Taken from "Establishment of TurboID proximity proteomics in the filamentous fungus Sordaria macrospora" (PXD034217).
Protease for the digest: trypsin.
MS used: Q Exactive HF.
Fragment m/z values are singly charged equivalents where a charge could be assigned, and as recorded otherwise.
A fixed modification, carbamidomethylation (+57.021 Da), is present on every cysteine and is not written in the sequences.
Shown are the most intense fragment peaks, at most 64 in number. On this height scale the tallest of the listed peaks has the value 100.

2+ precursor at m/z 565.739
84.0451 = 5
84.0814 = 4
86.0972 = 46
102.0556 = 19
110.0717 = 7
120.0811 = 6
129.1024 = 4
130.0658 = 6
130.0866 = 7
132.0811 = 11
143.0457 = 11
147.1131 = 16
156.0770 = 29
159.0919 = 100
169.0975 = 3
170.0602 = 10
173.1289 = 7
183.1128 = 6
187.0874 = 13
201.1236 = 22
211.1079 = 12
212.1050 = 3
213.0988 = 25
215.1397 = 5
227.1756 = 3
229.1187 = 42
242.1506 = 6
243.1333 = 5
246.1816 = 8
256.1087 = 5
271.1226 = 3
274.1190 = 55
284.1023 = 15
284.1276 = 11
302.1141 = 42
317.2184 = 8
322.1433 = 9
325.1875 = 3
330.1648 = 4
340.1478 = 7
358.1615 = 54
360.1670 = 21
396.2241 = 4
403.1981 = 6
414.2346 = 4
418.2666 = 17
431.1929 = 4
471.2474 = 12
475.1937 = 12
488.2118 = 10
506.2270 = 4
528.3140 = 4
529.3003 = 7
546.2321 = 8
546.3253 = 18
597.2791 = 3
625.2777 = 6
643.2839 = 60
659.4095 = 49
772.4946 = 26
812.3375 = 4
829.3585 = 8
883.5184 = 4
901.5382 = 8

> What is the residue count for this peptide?
9 amino acid residues.

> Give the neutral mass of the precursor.
1129.463 Da, calculated as (m/z − 1.00728) × 2.

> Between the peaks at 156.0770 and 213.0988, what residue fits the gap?
It works out to 57.0218, which fits glycine (G) (residue mass 57.0215).

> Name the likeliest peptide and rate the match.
{"DWWPADFGH": 0.99}

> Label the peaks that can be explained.
  110.0717 imm H
  120.0811 imm F
  156.0770 y1
  159.0919 imm W
  169.0975 int PA
  213.0988 y2
  274.1190 a2
  284.1023 b2-H2O
  302.1141 b2
  322.1433 y6 2+
  360.1670 y3
  431.1929 int PADF
  475.1937 y4
  488.2118 int PADFG
  546.2321 y5
  625.2777 y6-H2O
  643.2839 y6
  829.3585 y7